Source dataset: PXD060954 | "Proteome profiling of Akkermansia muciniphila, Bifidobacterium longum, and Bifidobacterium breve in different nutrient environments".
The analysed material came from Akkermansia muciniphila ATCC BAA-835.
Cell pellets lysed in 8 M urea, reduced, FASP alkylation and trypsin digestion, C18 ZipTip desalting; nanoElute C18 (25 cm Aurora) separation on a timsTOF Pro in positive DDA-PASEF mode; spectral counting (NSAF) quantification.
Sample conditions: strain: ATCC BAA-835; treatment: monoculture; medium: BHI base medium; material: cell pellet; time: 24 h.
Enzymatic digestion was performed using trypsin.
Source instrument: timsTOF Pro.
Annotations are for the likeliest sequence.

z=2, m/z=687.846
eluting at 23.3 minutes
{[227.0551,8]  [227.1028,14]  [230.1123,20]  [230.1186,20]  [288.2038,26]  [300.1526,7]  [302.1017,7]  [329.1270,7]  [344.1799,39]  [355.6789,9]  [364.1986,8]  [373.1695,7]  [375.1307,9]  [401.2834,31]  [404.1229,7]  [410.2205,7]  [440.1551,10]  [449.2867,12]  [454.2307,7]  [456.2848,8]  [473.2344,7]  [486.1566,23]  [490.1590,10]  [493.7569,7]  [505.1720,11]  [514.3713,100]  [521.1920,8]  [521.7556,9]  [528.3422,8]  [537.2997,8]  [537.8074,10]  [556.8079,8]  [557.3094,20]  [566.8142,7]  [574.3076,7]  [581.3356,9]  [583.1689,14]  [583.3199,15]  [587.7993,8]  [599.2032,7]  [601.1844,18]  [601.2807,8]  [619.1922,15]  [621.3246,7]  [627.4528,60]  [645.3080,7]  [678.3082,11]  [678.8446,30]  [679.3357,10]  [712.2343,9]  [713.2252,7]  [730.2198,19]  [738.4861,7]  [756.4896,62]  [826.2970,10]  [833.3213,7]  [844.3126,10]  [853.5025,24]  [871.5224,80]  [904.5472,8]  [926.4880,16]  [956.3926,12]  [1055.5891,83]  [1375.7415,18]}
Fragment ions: {"288.2038": "y2 +LR", "401.2834": "y3 +L", "514.3713": "y4 +L", "627.4528": "y5 +I", "756.4896": "y6 +E", "871.5224": "y7 +D", "537.2997": "y8^2+ +W[Oxidation]", "302.1017": "b3 +EDG", "619.1922": "b5 +W[Oxidation]D", "738.4861": "y6-H2O", "853.5025": "y7-H2O", "1055.5891": "y8-H2O", "556.8079": "y9-H2O^2+", "557.3094": "y9-NH3^2+", "486.1566": "b4-H2O", "601.1844": "b5-H2O", "730.2198": "b6-H2O", "956.3926": "b8-H2O", "678.8446": "precursor-H2O^2+", "679.3357": "precursor-NH3^2+", "375.1307": "internal-DGW[Oxidation]"}
Match: EDGW[Oxidation]DEILLLR (prob. 0.90)
Molecular formula: C61H95N15O21
Intensity explained: 60%
Bond coverage: 7 of 10
Source protein: Xaa-Pro aminopeptidase (Amuc_1106, B2UR47)
Location: 71-81
Protein's organism: Akkermansia muciniphila
Neutral mass: 1373.677 Da